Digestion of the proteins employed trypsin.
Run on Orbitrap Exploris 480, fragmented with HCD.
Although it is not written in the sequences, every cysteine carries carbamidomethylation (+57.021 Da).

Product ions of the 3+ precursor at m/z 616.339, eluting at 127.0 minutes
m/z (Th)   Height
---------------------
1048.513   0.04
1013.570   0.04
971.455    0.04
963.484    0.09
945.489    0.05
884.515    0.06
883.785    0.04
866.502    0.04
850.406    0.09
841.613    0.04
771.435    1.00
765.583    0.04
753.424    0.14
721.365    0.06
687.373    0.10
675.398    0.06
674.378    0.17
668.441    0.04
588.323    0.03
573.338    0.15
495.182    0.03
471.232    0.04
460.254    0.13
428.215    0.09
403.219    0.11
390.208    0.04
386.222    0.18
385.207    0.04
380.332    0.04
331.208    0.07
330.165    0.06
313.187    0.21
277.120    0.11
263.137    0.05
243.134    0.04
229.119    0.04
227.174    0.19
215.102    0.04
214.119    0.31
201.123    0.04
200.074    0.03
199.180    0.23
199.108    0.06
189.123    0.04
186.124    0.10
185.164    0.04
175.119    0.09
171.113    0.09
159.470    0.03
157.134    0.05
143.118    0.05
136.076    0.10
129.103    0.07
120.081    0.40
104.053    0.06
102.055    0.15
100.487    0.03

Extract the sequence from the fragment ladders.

The precursor is at m/z 616.339, its charge is 3+, and its neutral mass is 1845.995 Da.

From a start of water plus a proton (19.018), the y ions read from the C-terminal end:
y1 175.119: +156.101 = R
y ion 331.208: +156.089 = maybe R, or G + V; order not shown
y ion 460.254: +129.046 = E
y ion 573.338: +113.084 = L/I
y ion 674.378: +101.040 = T
y ion 771.435: +97.057 = P
y ion 884.515: +113.080 = L/I
y ion 1013.570: +129.055 = E
Delta mass, final y ion to intact peptide (MH+): 833.43 = a stretch of undetermined residues

Series: b; read from: N-terminus; start: a proton (1.007):
b2 227.174: +226.167 = perhaps L/I + L/I
b ion 687.373: +460.199 = a stretch of undetermined residues
b ion 963.484: +276.111 = maybe E + F; order not shown

Across the two ladders, b 687.373 to the complement of y 1013.570: 147.07 = F

Combined: [gap 226.167][gap 460.199]FELPTLE[gap 156.089]R. These steps give only the mass of each gap. L = Leu or Ile.

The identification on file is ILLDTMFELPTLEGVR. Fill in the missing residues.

226.167: IL, 226.168 by calculation
460.199: LDTM, 460.199 by calculation
156.089: GV, 156.090 by calculation
Its calculated mass is 1845.991 Da, and the precursor gives 1845.995.

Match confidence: high
What each peak is:
y1+	175.119
y3+	331.208
y4+	460.254
y5+	573.338
y6+	674.378
y7+	771.435
y7++	386.222
y8+	884.515
y9+	1013.570
b2+	227.174
b6+	687.373
b8+	963.484
y7-H2O+	753.424
y8-H2O+	866.502
b8-H2O+	945.489
a2+	199.180
PT-CO internal	171.113
PT internal	199.108
LD-CO internal	201.123
LD internal	229.119
EL internal	243.134
FE internal	277.120
LDT internal	330.165
imm E	102.055
imm M	104.053
imm F	120.081